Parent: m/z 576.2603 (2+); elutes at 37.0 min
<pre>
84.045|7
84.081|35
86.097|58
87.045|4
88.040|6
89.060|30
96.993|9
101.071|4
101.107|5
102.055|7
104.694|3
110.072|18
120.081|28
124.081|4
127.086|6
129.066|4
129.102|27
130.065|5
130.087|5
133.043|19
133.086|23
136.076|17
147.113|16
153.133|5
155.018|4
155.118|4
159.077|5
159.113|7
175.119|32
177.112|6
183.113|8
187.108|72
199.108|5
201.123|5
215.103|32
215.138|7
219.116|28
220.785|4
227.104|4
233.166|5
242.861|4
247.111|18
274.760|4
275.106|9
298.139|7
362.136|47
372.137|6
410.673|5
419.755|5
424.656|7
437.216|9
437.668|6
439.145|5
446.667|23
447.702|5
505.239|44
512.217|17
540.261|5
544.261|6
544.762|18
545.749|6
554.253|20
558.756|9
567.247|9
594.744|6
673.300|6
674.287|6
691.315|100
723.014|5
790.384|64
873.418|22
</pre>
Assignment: DVM[Oxidation]VWSNER
Confidence: 0.98
Alternatives: none
Theoretical neutral mass: 1150.5077 Da
Explained intensity: 43%
Bond coverage: 5 of 8
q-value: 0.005
Source protein: Liprin-alpha-3 (Ppfia3, P60469)
Location: 1037-1045
Taxon: Mus musculus
Ion assignments: 84.05 (immonium E-18) | 88.04 (a1) | 102.06 (immonium E) | 175.12 (y1) | 187.11 (a2) | 215.10 (b2) | 298.14 (b3-64) | 362.14 (b3) | 505.24 (y4) | 544.26 (precursor-64^2+) | 673.30 (y5-18) | 674.29 (y5-17) | 691.32 (y5) | 790.38 (y6) | 873.42 (y7-64)

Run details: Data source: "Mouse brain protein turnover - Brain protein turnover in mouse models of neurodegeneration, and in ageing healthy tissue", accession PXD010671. Taxonomy: Mus musculus. Recorded for this sample: medium: heavy lysine (13C6-lysine) diet. The proteins were cleaved with trypsin. Measured on Q Exactive (HCD).